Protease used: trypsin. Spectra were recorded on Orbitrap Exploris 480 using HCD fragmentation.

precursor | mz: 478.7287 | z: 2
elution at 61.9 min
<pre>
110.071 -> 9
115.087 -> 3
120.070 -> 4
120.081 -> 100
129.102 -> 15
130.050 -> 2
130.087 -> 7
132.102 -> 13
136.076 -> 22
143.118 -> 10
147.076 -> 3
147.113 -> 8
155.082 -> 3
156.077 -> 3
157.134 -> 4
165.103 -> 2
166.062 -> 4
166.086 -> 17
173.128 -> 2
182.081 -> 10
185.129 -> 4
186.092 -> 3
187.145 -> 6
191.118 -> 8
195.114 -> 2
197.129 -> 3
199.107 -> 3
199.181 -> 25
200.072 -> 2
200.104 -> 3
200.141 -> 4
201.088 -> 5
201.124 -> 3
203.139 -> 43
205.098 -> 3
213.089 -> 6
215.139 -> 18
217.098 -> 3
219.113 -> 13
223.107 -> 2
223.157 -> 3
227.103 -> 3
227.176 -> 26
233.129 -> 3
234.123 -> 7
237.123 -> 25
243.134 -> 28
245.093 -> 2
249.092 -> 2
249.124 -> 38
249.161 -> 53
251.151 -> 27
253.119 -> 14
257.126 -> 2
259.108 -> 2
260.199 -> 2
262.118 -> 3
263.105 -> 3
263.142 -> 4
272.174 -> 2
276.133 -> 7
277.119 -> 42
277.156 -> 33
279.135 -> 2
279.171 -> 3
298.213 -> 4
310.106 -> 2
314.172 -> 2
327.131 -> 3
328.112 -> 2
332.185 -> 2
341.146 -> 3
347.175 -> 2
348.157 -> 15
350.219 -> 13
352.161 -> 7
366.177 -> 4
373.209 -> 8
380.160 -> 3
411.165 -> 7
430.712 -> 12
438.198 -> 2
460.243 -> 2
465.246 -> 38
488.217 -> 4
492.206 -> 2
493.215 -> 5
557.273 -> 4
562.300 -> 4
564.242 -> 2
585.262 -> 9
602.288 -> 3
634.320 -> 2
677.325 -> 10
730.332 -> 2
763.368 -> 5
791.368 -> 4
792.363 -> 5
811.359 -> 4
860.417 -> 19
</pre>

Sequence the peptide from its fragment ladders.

Precursor m/z = 478.7287, charge = 2+, neutral mass = 955.443 Da.

b ladder (N-terminus first), start = proton (1.007):
b2 251.151: +250.144 = tentatively H + L/I, order unknown
b3 350.219: +99.068 = V
b4 465.246: +115.027 = D
b5 562.300: +97.054 = P
b6 677.325: +115.025 = D
b7 791.368: +114.043 = N
Gap from the last b ion to MH+ - H2O: 147.07 = F

These singly charged ions give only part of the sequence: [250.144 Da]VDPDNF.

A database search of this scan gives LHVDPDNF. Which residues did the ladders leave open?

LH accounts for the 250.144 gap (calc. 250.143).
The peptide's calculated mass is 955.440 Da.

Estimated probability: 0.95
Labelled peaks:
* 110.071 = imm. H
* 120.081 = imm. F
* 166.086 = y1
* 223.157 = a2
* 233.129 = b4++
* 251.151 = b2
* 262.118 = y2-H2O
* 263.105 = y2-NH3
* 327.131 = internal PDN
* 328.112 = internal DPD
* 350.219 = b3
* 352.161 = internal HVD
* 465.246 = b4
* 492.206 = y4
* 562.300 = b5
* 677.325 = b6
* 791.368 = b7